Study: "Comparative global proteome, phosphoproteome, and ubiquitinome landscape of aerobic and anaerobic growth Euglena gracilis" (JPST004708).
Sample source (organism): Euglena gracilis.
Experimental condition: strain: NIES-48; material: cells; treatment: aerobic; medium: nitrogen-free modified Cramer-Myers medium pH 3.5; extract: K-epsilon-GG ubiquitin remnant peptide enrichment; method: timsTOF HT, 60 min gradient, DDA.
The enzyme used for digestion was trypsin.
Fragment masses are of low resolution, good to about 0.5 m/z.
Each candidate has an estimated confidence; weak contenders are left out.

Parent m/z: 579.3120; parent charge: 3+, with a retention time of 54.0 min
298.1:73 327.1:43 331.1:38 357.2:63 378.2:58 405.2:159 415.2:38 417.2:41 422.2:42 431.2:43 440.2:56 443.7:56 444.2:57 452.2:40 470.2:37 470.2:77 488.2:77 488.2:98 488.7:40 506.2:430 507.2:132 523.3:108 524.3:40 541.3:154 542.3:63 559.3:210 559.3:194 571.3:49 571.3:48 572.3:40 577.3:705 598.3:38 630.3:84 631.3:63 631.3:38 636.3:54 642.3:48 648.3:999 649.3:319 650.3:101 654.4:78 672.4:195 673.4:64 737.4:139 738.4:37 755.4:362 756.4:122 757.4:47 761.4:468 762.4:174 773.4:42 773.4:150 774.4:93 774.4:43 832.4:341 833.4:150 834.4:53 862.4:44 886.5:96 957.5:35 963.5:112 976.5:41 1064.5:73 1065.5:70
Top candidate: TTLTAAITMALAATGNSK
Estimated confidence: high
Modifications: none | Elemental formula: C73H130N20O26S | Intensity explained: 74% | Cleavages seen: 10 of 17 | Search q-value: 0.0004 | Protein match: Elongation factor Tu, chloroplastic (tufA, P02991) | Order not fixed by the main ion series: T1-T4, G15-K18
Annotated peaks: 405.2 = y4; 506.2 = y5; 577.3 = y6; 648.3 = y7; 761.4 = y8; 832.4 = y9; 963.5 = y10; 1064.5 = y11; 417.2 = b4; 559.3 = b6; 672.4 = b7; 773.4 = b8; 331.1 = y3-NH3; 630.3 = y7-H2O; 298.1 = b3-H2O; 470.2 = b5-H2O; 541.3 = b6-H2O; 654.4 = b7-H2O; 755.4 = b8-H2O; 886.5 = b9-H2O; 957.5 = b10-H2O; 507.2 = y5 13C; 542.3 = b6-H2O 13C; 649.3 = y7 13C; 673.4 = b7 13C; 756.4 = b8-H2O 13C; 762.4 = y8 13C; 774.4 = b8 13C; 833.4 = y9 13C